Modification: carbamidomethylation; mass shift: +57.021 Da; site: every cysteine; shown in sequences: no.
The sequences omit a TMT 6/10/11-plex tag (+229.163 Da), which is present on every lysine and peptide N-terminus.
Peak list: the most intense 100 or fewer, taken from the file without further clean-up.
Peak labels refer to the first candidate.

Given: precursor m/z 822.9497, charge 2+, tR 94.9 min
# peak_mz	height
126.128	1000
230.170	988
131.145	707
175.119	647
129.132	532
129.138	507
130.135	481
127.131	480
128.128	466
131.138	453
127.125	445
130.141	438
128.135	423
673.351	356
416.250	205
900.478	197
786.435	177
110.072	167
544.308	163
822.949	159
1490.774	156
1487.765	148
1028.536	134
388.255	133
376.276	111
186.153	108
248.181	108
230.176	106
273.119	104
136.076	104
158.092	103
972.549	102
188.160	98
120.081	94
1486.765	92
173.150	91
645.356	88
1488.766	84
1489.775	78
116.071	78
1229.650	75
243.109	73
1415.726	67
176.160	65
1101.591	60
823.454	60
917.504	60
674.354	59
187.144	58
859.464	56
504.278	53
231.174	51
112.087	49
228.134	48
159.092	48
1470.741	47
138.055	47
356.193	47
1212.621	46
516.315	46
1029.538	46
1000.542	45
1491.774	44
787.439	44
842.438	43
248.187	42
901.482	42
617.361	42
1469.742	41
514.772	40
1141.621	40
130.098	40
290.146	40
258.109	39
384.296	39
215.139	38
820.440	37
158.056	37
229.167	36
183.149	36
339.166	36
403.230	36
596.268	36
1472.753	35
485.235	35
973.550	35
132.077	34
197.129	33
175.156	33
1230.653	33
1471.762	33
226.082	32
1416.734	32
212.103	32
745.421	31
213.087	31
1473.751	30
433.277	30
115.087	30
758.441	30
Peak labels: [(175.119, "y1 +R"), (290.146, "y2 +D"), (403.230, "y3 +I"), (504.278, "y4 +T"), (617.361, "y5 +L"), (745.421, "y6 +Q"), (859.464, "y7 +N"), (972.549, "y8 +L"), (1101.591, "y9 +E"), (1229.650, "y10 +Q"), (416.250, "b1 +W"), (544.308, "b2 +Q"), (673.351, "b3 +E"), (786.435, "b4 +L"), (900.478, "b5 +N"), (1028.536, "b6 +Q"), (1141.621, "b7 +L"), (158.092, "y1-NH3"), (273.119, "y2-NH3"), (842.438, "y7-NH3"), (1212.621, "y10-NH3"), (388.255, "a1"), (516.315, "a2"), (645.356, "a3"), (758.441, "a4"), (1000.542, "a6"), (822.949, "parent 2+"), (187.144, "int(LT-CO)"), (197.129, "int(LT-H2O)"), (215.139, "int(LT)"), (228.134, "int(LN)"), (243.109, "int(NQ)"), (258.109, "int(QE)"), (356.193, "int(LNQ)"), (485.235, "int(QELN)"), (112.087, "R-NH3 immonium"), (159.092, "W immonium"), (230.170, "cleaved tag"), (126.128, "reporter ion"), (127.125, "reporter ion"), (127.131, "reporter ion"), (128.128, "reporter ion"), (128.135, "reporter ion"), (129.132, "reporter ion"), (129.138, "reporter ion"), (130.135, "reporter ion"), (130.141, "reporter ion"), (131.138, "reporter ion"), (131.145, "reporter ion"), (231.174, "cleaved tag isotope"), (674.354, "b3 isotope"), (787.439, "b4 isotope"), (823.454, "parent 2+ isotope"), (901.482, "b5 isotope"), (973.550, "y8 isotope"), (1029.538, "b6 isotope"), (1230.653, "y10 isotope")]
Potential peptides:
1. WQELNQLTIDR (prob. 99%)
Mods: only the fixed ones
Calculated mass: 1643.8834 Da
Precursor mass error: +0.9 ppm
Matched intensity: 80%
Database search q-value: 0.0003
Protein: Dystonin (DST, Q03001)
Residues: 4606-4616
Taxon: Homo sapiens

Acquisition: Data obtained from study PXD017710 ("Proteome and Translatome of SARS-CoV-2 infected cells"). organism=Homo sapiens. Recorded for this sample: run type: fraction series; material: cells; fraction: 5. The proteins underwent trypsin digestion. The spectra come from Q Exactive HF, and fragmentation was by HCD.